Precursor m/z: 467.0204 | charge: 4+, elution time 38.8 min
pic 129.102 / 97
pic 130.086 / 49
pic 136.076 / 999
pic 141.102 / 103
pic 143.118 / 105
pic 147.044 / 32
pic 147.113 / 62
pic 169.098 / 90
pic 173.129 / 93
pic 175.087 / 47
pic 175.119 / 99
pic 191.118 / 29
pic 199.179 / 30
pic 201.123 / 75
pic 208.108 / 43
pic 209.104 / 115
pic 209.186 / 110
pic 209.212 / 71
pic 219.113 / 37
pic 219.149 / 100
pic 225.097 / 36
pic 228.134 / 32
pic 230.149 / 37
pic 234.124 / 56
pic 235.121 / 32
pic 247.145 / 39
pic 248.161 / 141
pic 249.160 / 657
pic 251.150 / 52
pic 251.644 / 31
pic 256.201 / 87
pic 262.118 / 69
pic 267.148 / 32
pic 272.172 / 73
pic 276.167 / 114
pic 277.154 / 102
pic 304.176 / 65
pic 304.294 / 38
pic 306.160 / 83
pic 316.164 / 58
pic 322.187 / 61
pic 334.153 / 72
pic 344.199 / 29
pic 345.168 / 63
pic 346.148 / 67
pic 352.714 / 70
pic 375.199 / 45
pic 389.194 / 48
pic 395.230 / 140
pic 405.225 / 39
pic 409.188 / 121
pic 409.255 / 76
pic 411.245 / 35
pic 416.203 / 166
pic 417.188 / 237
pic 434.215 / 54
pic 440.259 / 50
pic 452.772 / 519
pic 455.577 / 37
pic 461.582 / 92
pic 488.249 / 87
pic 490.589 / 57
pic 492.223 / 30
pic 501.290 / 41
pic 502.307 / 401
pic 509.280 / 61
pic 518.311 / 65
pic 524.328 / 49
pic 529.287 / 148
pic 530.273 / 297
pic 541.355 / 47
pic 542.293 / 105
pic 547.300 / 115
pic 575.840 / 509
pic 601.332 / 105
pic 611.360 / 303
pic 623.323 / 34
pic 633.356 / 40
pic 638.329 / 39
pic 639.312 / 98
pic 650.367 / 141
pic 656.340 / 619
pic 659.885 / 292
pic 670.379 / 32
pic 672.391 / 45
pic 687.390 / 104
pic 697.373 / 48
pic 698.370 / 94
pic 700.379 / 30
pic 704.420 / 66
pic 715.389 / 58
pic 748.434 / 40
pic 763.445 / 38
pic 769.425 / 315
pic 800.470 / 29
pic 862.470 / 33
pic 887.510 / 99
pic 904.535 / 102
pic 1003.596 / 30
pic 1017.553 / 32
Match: QPHALPAFVSLYIRPR
Confidence: 0.99
Chemical formula: C88H137N25O20
Theoretical neutral mass: 1864.0472 Da
Error: +2.8 ppm
From protein: HEAT repeat-containing protein (TGGT1_216590, S7UM02)
Protein's organism: Toxoplasma gondii
Peak assignments: {"y1 +R": 175.119, "y2 +P": 272.172, "y4 +IR": 541.355, "y5 +Y": 704.420, "y5++": 352.714, "y6++ +L": 409.255, "y7 +S": 904.535, "y7++": 452.772, "y8 +V": 1003.596, "y8++": 502.307, "y9++ +F": 575.840, "y10++ +A": 611.360, "y11++ +P": 659.885, "y11+++": 440.259, "b4": 434.215, "b5 +L": 547.300, "b7 +PA": 715.389, "y3-NH3": 411.245, "y4-NH3": 524.328, "y5-NH3": 687.390, "y5-NH3++": 344.199, "y7-NH3": 887.510, "b2-H2O": 208.108, "b3-H2O": 345.168, "b3-NH3": 346.148, "b4-H2O": 416.203, "b4-NH3": 417.188, "b5-H2O": 529.287, "b5-NH3": 530.273, "b7-H2O": 697.373, "int. PA-CO": 141.102, "int. PA": 169.098, "int. SL-CO": 173.129, "int. AF-CO": 191.118, "int. SL": 201.123, "int. HA": 209.104, "int. AF": 219.113, "int. FV-CO": 219.149, "int. PH": 235.121, "int. FV": 247.145, "int. LY-CO": 249.160, "int. LY": 277.154, "int. PAF": 316.164, "int. HAL": 322.187, "immonium Y": 136.076}

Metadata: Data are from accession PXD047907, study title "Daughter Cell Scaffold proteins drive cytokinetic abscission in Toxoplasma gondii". Material from Toxoplasma gondii GT1 was analysed. Proteolytic enzyme: trypsin. Measured on Q Exactive.